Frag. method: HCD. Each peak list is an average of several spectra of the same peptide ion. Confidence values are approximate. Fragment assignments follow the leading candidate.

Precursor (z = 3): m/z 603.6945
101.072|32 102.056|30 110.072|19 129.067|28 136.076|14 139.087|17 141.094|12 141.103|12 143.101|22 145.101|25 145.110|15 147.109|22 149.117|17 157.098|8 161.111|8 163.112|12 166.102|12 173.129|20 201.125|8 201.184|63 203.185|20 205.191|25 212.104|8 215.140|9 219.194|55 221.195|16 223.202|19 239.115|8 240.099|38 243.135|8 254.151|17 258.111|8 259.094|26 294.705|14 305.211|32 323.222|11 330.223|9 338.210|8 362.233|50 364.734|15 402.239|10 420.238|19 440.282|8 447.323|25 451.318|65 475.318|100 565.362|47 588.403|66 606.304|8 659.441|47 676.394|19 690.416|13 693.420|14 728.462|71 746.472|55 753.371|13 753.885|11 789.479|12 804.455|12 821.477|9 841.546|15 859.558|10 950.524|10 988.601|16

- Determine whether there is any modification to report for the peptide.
  Yes - an iTRAQ 8-plex tag on the N-terminus and an iTRAQ 8-plex tag on K11.

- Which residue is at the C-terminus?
  K, lysine.

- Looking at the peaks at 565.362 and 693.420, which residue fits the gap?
  Gap of 128.058 observed, consistent with residue mass 128.059 for glutamine (Q).

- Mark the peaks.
  451.32 → y1
565.36 → y2
693.42 → y3
821.48 → y4
950.52 → y5
362.23 → b1
475.32 → b2
588.40 → b3
659.44 → b4
746.47 → b5
859.56 → b6
988.60 → b7
676.39 → y3-NH3
804.46 → y4-NH3
728.46 → b5-H2O
841.55 → b6-H2O
447.32 → a2
173.13 → internal SI-CO
201.13 → internal SI
215.14 → internal IE-CO
240.10 → internal EQ-H2O
243.14 → internal IE
258.11 → internal EQ
101.07 → Imm-Q
102.06 → Imm-E
305.21 → intact tag

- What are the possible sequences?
  [+304.2054]-GILASIEQQNK[+304.2054]
Chance of being right: 0.99
Alternative assignments: nothing close